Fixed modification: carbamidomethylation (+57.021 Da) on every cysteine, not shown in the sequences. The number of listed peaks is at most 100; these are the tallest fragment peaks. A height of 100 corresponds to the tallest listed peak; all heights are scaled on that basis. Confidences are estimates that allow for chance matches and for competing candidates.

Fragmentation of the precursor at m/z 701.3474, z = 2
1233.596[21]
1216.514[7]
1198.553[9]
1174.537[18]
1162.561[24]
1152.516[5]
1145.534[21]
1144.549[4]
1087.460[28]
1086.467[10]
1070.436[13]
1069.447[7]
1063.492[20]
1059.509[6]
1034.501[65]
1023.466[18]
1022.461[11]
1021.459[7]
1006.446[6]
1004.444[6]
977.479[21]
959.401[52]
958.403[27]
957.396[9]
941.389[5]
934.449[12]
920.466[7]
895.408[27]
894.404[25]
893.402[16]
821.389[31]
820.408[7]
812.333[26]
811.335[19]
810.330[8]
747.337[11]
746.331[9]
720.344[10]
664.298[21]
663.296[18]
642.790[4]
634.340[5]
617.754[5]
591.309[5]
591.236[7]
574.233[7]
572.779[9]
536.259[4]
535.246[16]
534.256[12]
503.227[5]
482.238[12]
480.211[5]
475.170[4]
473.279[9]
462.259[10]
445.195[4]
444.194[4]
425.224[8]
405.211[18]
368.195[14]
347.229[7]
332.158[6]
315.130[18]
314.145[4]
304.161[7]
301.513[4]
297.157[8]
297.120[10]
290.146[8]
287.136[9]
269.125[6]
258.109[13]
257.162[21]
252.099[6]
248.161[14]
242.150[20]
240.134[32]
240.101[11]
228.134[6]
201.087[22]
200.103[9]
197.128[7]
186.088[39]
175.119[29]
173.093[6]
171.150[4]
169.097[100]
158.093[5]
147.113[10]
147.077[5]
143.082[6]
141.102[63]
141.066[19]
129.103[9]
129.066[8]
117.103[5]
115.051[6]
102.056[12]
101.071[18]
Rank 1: (+26.02)-AAAQGGVTEEDVTK (high, 85%) or other (very low, 15%)
Mods: an acetaldehyde adduct on the N-terminus
Cleavages seen: 11 of 13
Neutral mass: 1400.680 Da
Residues the ladder does not order: A1-A2
What each peak is: 101.071 -> immonium Q; 102.056 -> immonium E; 129.103 -> y1-H2O; 141.102 -> a2; 147.113 -> y1; 169.097 -> b2; 240.134 -> b3; 248.161 -> y2; 314.145 -> int. AQGG; 347.229 -> y3; 368.195 -> b4; 445.195 -> int. EDVT; 462.259 -> y4; 475.170 -> int. TEED; 482.238 -> b6; 572.779 -> y11-H2O++; 720.344 -> y6; 821.389 -> y7; 920.466 -> y8; 977.479 -> y9; 1034.501 -> y10; 1144.549 -> y11-H2O; 1145.534 -> y11-NH3; 1162.561 -> y11; 1233.596 -> y12

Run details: Sample details: organism: Gallus gallus; fraction: high-pH fraction 7. Protein cleavage by trypsin. Fragment spectra were generated by HCD and measured on Q Exactive.